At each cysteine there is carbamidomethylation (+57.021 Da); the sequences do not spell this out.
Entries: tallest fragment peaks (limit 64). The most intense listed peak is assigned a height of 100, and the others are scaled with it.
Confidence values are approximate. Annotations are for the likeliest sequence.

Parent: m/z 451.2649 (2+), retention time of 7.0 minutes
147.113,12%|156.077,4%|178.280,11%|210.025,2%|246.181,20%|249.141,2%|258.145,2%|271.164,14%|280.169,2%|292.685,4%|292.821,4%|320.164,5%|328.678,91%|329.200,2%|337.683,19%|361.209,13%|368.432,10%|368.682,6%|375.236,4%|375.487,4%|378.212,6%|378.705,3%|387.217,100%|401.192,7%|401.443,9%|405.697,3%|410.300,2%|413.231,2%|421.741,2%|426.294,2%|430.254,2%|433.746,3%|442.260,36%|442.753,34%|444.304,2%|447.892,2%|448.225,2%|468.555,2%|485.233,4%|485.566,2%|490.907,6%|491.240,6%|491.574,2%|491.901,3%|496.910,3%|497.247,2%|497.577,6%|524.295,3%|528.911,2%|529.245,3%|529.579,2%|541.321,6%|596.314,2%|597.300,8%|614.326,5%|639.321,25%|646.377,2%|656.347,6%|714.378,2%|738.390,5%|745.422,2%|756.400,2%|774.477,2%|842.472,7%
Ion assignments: 147.11 y_1; 246.18 y_2; 271.16 b_4++; 320.16 b_5-NH3++; 328.68 b_5++; 361.21 y_3; 378.21 b_6++; 426.29 b_3; 442.26 prec-H2O++; 442.75 prec-NH3++; 524.30 b_4-NH3; 541.32 b_4; 614.33 y_5-H2O; 639.32 b_5-NH3; 656.35 b_5; 738.39 b_6-NH3; 745.42 y_6
Possible peptides:
1. RIRDDVK: 0.95
Chemical formula: C37H68N14O12; Theoretical neutral mass: 900.5141 Da; Intensity explained: 50%; Stretches of unproven order: I2-R3

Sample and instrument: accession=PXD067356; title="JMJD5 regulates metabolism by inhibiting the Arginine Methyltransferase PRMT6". Species in the dataset: Homo sapiens and Mus musculus. Sample details: genotype: JMJD5 wild type. The enzyme used for digestion was trypsin. Measured on Orbitrap Fusion Lumos (HCD).